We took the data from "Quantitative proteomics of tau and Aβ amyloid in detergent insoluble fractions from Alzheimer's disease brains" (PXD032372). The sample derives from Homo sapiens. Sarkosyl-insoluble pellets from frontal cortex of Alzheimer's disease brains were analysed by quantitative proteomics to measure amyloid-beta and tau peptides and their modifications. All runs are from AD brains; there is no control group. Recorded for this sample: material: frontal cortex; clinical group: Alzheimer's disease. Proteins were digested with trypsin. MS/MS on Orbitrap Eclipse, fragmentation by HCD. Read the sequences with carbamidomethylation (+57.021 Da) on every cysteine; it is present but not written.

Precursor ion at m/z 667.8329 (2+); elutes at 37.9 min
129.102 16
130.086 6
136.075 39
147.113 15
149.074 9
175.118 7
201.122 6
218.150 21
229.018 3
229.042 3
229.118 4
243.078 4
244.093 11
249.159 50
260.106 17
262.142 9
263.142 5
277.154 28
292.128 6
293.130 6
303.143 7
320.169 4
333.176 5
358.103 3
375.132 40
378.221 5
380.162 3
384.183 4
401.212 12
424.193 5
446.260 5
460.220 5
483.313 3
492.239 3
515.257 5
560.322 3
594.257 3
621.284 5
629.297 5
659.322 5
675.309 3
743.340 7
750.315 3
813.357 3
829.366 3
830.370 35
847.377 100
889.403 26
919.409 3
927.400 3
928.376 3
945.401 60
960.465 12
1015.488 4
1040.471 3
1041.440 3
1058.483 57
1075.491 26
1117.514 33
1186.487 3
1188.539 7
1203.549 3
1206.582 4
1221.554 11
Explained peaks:
m/z 147.113: y1+ +K
m/z 218.150: y2+ +A
m/z 333.176: y3+ +D
m/z 446.260: y4+ +I
m/z 1015.488: y9+
m/z 320.169: b2+ +YR
m/z 675.309: b5+ +PEE
m/z 889.403: b7+ +VD
m/z 1117.514: b9+ +ID
m/z 129.102: y1-H2O+
m/z 130.086: y1-NH3+
m/z 201.122: y2-NH3+
m/z 303.143: b2-NH3+
m/z 659.322: prec-NH3++
m/z 136.075: immonium Y
Top candidate: YRPEEVDIDAK (prob. 0.99)
Modifications: none
Molecular formula: C58H91N15O21
Theoretical neutral mass: 1333.6514 Da
Mass error: -0.1 ppm
Explained intensity: 24%
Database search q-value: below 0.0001
Source protein: Pleckstrin homology domain-containing family A member 5 (PLEKHA5, Q9HAU0)
Location: 628-638
Neutral mass: 1333.651 Da
Further peaks fit a co-eluting peptide: MQDIPEETESR/2 at m/z 667.80, with y1+ 175.118, b2+ 260.106, b3+ 375.132, y4+ 492.239, y5+ 621.284, y7+ 847.377, y8+ 960.465, y9+ 1075.491, y10+ 1203.549